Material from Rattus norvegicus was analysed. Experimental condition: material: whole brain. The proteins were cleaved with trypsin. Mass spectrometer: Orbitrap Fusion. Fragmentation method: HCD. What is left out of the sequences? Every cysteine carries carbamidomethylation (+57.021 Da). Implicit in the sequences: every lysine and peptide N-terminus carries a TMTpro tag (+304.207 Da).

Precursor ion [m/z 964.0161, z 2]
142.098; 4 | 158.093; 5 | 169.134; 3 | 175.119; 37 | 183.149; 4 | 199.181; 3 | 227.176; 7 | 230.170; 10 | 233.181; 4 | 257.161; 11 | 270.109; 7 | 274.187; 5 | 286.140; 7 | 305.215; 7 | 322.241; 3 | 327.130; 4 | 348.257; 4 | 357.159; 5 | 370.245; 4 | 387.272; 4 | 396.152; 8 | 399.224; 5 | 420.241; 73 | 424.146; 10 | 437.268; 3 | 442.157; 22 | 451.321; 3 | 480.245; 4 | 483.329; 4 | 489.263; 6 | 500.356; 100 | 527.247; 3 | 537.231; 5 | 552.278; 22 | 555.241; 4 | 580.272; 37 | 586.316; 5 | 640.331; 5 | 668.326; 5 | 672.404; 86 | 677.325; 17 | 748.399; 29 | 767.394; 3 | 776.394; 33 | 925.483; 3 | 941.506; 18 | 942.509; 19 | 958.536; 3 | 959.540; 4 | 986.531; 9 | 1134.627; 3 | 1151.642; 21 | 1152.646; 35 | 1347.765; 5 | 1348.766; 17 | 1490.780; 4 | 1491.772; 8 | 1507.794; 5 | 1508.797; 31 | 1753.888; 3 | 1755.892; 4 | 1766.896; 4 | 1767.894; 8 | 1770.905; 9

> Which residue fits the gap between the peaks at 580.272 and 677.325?
A difference of 97.053 is observed; it matches proline (P), residue mass 97.053.

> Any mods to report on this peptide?
No modification to report.

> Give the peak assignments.
175.119 is y1 +R, 274.187 is y2 +V, 387.272 is y3 +L, 500.356 is y4 +L, 672.404 is y6 +GD, 941.506 is y9 +PGD, 1151.642 is y11 +PL, 1347.765 is y13 +PV, 1507.794 is y14 +C, 420.241 is b1 +D, 580.272 is b2 +C, 677.325 is b3 +P, 776.394 is b4 +V, 986.531 is b6 +PL, 158.093 is y1-NH3, 257.161 is y2-NH3, 370.245 is y3-NH3, 483.329 is y4-NH3, 1490.780 is y14-NH3, 552.278 is a2, 748.399 is a4, 958.536 is a6, 199.181 is internal LL-CO, 227.176 is internal LL, 270.109 is internal PGD, 286.140 is internal GDL, 327.130 is internal PGDG, 357.159 is internal CPV, 399.224 is internal GDLL, 442.157 is internal PGDGD, 480.245 is internal PLPGD, 555.241 is internal PGDGDL, 305.215 is cleaved tag, 942.509 is y9 M+1, 959.540 is a6 M+1

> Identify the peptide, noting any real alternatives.
DCPVPLPGDGDLLVR (confidence 0.99)

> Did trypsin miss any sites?
The peptide contains none.

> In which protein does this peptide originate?
15-oxoprostaglandin 13-reductase (Ptgr3, D4A264), residues 54 to 68.

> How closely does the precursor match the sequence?
Theory gives m/z 964.0175; the error is then -1.5 ppm.